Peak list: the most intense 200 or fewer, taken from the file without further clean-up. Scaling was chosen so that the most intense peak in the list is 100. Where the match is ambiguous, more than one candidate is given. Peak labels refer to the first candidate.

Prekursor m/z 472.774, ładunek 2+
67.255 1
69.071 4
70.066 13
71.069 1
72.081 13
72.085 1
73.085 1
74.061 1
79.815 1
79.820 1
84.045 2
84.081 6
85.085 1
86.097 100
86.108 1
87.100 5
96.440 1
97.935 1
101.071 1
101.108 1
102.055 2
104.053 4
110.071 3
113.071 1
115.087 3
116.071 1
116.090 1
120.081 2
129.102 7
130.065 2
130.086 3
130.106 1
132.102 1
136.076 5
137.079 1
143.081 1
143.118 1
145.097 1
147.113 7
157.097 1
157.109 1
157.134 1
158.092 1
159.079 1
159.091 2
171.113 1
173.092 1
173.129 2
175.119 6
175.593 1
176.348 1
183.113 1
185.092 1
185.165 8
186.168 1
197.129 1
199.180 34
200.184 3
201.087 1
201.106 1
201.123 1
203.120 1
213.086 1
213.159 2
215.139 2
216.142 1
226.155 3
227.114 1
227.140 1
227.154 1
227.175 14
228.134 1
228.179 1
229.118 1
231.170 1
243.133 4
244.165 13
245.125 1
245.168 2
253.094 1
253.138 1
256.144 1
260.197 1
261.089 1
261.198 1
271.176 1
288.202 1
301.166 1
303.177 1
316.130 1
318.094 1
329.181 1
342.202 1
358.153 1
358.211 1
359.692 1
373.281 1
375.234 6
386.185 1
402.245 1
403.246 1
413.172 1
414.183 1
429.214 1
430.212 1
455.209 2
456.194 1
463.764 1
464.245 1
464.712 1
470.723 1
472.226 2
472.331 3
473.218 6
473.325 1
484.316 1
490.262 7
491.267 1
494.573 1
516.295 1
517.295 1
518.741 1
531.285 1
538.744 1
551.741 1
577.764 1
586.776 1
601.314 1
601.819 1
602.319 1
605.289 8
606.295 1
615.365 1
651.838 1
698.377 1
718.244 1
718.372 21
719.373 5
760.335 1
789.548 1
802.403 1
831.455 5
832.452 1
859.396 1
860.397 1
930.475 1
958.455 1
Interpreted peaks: {"175.119": "y1", "288.202": "y2", "375.234": "y3", "490.262": "y4", "605.289": "y5", "718.372": "y6", "359.692": "y6++", "831.455": "y7", "227.175": "b2", "157.109": "y1-H2O", "158.092": "y1-NH3", "271.176": "y2-NH3", "358.211": "y3-NH3", "199.180": "a2", "463.764": "precursor-H2O++", "173.129": "int(SI-CO)", "183.113": "int(SI-H2O)", "201.123": "int(SI)", "229.118": "int(LD)", "318.094": "int(DDS)", "342.202": "int(LLD)", "86.097": "imm L/I", "87.100": "imm L/I isotope", "200.184": "a2 isotope", "228.179": "b2 isotope", "491.267": "y4 isotope", "606.295": "y5 isotope", "719.373": "y6 isotope", "832.452": "y7 isotope"}
Proposed sequence: ILLDDSIR [0.99]
Modified residues: none
Chemical formula: C41H73N11O14
Share of listed intensity explained: 57%
Bond coverage: 7 of 7
Taxon: Nematostella vectensis
Stretches of unproven order: none

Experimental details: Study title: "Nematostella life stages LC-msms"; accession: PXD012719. Derived from Nematostella vectensis. Proteins were digested with trypsin. Tandem mass spectra were obtained on Q Exactive by means of HCD fragmentation.